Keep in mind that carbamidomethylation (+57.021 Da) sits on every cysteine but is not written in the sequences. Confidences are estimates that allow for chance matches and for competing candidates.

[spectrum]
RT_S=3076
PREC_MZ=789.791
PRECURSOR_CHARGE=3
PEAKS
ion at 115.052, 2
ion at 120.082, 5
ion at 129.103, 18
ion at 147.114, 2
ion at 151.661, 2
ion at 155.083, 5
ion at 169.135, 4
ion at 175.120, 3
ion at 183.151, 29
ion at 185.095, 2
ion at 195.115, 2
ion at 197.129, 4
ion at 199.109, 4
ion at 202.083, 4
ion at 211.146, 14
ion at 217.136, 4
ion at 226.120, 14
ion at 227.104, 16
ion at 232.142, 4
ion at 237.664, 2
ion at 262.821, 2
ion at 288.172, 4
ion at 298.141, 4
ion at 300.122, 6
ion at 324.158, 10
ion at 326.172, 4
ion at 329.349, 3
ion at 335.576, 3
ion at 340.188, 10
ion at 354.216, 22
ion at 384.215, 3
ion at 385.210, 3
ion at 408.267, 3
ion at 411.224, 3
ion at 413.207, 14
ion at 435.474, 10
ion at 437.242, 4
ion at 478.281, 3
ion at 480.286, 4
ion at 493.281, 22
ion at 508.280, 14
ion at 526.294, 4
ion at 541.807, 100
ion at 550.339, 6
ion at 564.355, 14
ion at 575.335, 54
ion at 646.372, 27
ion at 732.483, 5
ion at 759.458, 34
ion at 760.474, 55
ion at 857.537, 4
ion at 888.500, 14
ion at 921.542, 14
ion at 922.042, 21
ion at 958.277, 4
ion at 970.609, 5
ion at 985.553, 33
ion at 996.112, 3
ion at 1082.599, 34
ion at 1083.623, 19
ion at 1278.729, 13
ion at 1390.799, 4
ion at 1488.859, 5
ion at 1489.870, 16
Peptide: ISDPIPGAKPLPVPPELAPFVGR [firm]
Modified residues: none; Calculated mass: 2366.3362 Da; Intensity explained: 76%; Cleavages seen: 13 of 22; From protein: BAR/IMD domain-containing adapter protein 2 (BAIAP2, Q9UQB8); Location: 267-289; Species: Homo sapiens; Observed mass: 2366.351 Da; Stretches of unproven order: I1-P4, P6-K9, P10-L11, P12-V13, F20-V21
Labelled peaks: F immonium at 120.082 | internal PG at 155.083 | internal PV-CO at 169.135 | y1 at 175.120 | internal PI-CO at 183.151 | internal PP at 195.115 | internal PV at 197.129 | internal PE-CO at 199.109 | internal PI at 211.146 | internal PGA at 226.120 | internal PE at 227.104 | y2 at 232.142 | y5++ at 288.172 | b3-H2O at 298.141 | internal SDP at 300.122 | internal PPE at 324.158 | internal DPI at 326.172 | internal PEL at 340.188 | internal PGAK at 354.216 | a4 at 385.210 | internal PELA at 411.224 | b4 at 413.207 | internal PPEL at 437.242 | y4 at 478.281 | y9++ at 493.281 | b5-H2O at 508.280 | b5 at 526.294 | y10++ at 541.807 | internal PIPGAK at 564.355 | y5 at 575.335 | y6 at 646.372 | y7 at 759.458 | y8 at 888.500 | y18++ at 921.542 | y18++ iso1 at 922.042 | y9 at 985.553 | y10 at 1082.599 | y12 at 1278.729 | y14 at 1488.859

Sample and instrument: This sample is of Homo sapiens origin. The method of fragmentation was HCD.